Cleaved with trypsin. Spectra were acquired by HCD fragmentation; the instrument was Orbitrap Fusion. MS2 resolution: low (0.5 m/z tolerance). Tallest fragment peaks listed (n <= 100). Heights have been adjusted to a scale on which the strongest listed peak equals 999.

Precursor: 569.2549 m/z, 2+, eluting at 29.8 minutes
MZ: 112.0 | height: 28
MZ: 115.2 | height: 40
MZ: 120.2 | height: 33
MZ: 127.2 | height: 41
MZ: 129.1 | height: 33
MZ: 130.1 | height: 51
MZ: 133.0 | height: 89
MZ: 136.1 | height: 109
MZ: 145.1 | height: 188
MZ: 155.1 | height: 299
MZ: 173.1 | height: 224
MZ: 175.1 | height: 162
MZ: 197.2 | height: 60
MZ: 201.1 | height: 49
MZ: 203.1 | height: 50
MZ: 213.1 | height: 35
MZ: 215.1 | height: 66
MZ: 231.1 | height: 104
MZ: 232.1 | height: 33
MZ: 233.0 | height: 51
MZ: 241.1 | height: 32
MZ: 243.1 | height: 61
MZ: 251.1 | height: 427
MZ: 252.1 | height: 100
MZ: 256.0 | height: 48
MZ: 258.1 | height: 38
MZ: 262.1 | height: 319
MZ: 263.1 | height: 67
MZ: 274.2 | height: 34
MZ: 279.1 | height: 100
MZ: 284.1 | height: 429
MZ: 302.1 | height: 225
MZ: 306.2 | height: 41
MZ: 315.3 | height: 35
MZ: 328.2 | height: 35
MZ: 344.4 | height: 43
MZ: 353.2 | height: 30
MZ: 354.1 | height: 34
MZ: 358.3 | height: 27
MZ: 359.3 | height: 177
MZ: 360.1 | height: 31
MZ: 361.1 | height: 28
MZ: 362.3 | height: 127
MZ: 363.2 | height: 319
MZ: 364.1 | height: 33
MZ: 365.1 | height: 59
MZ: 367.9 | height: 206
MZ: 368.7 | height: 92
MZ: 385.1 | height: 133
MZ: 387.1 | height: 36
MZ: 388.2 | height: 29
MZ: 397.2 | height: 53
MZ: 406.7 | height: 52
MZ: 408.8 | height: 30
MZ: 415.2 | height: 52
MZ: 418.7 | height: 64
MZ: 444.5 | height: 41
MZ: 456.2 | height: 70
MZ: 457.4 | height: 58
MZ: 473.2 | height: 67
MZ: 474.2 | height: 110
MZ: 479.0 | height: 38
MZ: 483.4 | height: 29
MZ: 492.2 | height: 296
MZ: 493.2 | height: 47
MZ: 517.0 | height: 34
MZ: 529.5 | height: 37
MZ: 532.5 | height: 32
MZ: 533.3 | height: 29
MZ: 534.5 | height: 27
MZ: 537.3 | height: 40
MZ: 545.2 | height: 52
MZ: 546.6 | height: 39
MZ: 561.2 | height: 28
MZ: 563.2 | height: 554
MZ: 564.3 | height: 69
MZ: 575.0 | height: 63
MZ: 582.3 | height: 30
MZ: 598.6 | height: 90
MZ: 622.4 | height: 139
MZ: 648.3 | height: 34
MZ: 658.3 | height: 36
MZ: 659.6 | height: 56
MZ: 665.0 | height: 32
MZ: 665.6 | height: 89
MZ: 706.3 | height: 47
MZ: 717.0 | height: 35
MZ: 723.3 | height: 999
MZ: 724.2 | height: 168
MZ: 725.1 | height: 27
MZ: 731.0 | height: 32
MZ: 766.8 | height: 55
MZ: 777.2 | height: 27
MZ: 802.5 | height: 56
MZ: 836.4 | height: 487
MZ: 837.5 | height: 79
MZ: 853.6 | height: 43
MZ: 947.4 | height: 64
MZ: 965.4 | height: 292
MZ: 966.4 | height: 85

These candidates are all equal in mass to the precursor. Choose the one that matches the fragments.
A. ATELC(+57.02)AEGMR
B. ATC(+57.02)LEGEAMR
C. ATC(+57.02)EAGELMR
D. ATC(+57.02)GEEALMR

ATELC(+57.02)AEGMR, listed as A.

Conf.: 99%
Peak labels:
a2	145.1
b2-H2O	155.1
b2	173.1
y1	175.1
a3	274.2
b3-H2O	284.1
b3	302.1
y2	306.2
y6²⁺	362.3
y3	363.2
y3 iso1	364.1
b4-H2O	397.2
b4	415.2
y4-H2O or y8-H2O²⁺	474.2
y4	492.2
y4 iso1	493.2
y5	563.2
y5 iso1	564.3
y6	723.3
y6 iso1	724.2
y7	836.4
y7 iso1	837.5
y8-H2O	947.4
y8	965.4
y8 iso1	966.4